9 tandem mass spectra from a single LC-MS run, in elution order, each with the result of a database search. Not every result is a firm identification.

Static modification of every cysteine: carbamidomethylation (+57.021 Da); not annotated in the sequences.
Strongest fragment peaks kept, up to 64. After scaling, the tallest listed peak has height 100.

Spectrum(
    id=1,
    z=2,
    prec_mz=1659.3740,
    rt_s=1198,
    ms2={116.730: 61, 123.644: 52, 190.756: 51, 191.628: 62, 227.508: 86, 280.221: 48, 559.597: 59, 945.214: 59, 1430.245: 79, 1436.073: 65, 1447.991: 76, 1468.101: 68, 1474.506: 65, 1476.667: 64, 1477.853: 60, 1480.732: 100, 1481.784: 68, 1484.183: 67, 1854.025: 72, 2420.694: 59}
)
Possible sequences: no confident match

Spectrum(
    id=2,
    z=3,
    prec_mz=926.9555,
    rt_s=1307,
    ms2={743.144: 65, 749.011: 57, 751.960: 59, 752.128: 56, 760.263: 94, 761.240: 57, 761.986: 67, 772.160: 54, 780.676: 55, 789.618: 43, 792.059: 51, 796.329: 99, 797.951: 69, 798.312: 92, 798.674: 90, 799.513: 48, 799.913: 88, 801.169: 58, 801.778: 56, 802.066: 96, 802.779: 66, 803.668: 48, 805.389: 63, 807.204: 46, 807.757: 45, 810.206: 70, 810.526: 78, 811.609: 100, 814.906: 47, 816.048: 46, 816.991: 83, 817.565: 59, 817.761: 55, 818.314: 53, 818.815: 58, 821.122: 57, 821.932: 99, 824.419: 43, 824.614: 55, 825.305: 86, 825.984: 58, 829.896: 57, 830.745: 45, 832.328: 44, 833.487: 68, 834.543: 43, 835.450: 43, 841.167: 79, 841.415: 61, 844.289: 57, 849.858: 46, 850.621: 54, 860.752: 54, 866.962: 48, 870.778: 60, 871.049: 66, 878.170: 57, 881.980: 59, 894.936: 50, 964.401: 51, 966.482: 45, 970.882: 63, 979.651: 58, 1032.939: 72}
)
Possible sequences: no confident match

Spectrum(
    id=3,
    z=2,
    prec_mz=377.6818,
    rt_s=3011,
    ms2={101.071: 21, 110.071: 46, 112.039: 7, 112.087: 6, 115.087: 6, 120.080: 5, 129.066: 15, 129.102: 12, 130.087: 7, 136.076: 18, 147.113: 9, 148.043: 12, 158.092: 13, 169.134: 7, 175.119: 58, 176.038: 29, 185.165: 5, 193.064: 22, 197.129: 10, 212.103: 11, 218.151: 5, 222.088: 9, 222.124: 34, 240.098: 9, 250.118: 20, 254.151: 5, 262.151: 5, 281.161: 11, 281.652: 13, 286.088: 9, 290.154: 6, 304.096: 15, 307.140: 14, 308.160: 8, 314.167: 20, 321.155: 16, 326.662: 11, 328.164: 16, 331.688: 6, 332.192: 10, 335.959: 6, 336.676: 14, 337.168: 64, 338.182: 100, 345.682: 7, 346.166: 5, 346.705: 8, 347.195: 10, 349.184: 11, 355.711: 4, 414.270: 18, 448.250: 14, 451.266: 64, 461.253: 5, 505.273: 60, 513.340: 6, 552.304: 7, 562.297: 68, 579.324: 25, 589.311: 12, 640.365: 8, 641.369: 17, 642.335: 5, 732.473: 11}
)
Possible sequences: no peptide assigned

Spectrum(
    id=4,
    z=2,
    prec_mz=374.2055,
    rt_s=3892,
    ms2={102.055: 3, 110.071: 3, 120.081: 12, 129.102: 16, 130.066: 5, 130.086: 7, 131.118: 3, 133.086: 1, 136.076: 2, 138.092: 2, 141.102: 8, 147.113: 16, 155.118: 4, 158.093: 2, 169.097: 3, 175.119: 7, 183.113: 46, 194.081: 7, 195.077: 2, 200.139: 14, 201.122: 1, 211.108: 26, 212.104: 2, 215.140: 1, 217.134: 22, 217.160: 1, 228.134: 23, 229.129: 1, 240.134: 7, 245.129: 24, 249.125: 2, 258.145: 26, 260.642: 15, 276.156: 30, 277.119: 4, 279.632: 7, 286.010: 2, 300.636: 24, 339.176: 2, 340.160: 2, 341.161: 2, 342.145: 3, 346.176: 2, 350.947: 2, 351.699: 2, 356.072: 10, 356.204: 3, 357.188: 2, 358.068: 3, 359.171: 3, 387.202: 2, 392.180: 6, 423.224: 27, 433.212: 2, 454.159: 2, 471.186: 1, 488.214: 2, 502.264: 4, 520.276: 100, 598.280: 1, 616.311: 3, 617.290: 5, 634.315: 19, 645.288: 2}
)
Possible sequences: unknown

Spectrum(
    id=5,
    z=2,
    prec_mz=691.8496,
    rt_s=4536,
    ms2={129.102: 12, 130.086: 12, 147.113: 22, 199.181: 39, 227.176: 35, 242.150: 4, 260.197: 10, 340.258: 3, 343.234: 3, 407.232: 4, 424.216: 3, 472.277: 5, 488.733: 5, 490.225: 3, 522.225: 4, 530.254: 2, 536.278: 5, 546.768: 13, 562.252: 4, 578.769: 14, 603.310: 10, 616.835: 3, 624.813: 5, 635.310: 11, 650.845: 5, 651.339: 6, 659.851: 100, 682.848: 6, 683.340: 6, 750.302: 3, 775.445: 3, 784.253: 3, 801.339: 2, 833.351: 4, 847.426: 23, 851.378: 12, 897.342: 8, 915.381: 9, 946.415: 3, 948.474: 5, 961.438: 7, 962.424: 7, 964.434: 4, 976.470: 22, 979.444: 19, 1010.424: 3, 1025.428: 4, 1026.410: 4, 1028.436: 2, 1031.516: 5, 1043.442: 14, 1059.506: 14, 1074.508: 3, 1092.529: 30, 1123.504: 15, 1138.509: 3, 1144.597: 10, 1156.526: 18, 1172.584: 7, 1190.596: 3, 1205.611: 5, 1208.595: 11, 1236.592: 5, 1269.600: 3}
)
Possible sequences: not identified

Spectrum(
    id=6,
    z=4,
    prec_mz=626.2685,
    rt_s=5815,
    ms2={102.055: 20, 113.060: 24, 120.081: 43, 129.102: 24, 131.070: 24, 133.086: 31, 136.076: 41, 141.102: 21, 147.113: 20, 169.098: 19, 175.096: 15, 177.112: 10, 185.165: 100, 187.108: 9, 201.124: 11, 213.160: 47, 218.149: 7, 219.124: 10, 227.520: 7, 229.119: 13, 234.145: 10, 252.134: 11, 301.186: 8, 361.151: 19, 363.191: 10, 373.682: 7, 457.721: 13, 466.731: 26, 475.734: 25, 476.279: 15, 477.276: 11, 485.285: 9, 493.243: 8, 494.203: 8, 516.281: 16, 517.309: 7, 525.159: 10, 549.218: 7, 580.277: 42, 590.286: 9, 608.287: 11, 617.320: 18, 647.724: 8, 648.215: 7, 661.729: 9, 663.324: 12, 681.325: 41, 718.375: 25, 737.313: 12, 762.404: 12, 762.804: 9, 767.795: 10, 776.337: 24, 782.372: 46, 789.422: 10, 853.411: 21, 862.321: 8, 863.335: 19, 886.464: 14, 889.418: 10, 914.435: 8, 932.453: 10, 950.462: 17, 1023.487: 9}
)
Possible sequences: no confident match

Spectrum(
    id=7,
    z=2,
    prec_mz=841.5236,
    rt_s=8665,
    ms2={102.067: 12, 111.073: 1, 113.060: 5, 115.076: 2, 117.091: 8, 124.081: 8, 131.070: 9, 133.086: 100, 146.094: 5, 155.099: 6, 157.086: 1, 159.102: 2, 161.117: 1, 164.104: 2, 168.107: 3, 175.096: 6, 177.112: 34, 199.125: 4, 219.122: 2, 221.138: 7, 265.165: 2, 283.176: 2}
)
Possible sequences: no peptide assigned

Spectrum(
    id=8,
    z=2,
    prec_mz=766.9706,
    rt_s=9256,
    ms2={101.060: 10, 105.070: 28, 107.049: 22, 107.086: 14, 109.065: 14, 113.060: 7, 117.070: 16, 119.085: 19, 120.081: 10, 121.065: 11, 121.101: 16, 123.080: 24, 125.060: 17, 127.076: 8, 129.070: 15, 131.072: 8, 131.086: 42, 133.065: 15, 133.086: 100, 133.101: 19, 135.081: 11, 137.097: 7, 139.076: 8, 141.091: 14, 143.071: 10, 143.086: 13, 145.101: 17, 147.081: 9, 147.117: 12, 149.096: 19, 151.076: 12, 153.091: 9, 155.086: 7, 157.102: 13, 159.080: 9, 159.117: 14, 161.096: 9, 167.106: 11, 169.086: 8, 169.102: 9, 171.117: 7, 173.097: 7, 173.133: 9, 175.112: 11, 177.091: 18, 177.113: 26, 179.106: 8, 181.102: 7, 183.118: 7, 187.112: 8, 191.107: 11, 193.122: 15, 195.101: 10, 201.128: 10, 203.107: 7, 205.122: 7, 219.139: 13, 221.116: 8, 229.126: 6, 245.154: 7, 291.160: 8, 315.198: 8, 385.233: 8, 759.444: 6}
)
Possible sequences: not identified

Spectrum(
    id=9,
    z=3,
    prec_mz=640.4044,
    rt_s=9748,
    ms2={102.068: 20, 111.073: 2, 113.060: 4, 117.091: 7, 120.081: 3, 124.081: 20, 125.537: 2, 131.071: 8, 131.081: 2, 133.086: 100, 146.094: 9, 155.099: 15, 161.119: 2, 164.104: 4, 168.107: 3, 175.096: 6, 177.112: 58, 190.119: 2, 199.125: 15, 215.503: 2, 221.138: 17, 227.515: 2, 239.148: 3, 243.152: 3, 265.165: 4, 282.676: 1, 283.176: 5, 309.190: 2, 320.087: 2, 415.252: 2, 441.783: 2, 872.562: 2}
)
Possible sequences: none found

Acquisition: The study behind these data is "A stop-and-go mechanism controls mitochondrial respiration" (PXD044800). The sample is from Saccharomyces cerevisiae. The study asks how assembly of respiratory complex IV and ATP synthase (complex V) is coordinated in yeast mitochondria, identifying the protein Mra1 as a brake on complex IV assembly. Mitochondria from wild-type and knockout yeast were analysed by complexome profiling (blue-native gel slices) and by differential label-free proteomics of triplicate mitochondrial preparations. Recorded for this sample: material: mitochondria. Digestion protease: trypsin. Measured on Orbitrap Exploris 480.